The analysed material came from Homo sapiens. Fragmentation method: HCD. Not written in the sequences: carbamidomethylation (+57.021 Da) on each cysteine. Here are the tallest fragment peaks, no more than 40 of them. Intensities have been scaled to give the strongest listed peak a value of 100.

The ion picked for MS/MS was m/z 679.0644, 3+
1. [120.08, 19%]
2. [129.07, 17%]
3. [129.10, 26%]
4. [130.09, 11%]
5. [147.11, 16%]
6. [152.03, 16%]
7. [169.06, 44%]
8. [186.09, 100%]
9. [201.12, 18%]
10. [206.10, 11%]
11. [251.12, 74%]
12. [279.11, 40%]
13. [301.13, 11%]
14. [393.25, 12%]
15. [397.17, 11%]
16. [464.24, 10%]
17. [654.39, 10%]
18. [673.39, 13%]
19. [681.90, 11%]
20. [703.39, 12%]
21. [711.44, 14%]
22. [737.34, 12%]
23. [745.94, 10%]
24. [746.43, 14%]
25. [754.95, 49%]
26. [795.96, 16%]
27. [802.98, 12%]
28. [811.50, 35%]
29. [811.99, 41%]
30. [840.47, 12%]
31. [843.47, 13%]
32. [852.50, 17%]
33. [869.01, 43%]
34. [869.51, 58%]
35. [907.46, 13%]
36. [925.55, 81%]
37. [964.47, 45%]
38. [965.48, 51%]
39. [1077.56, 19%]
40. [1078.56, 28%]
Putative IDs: {"GQLDISIARLKTSMKFVK": "90%"}
Modifications: none
Formula: C91H159N25O25S
Monoisotopic mass: 2034.1660 Da
Error: +2.7 ppm
Share of listed intensity explained: 60%
Cleavages seen: 8 of 17
Protein match: Collectin-10 (COLEC10, Q9Y6Z7)
Position in protein: 129-146
Taxon: Homo sapiens
Order not fixed by the main ion series: G1-Q2, I7-K11, T12-K15, F16-V17
Peak annotations:
- b_2, 186.09
- y_16^2, 925.55
- y_15^2 13C, 869.51
- y_13^2, 754.95
- b_2-NH3, 169.06
- y_15^2, 869.01
- y_14^2 13C, 811.99
- y_14^2, 811.50
- y_1-H2O, 129.10
- immonium F, 120.08
- int(IS), 201.12
- y_1, 147.11
- y_13-NH3^2, 746.43
- y_12^2, 711.44
- precursor-NH3^3, 673.39
- y_3, 393.25
- y_14-NH3^2, 802.98
- y_7, 840.47
- y_1-NH3, 130.09
- b_4-NH3, 397.17
- y_13-H2O^2, 745.94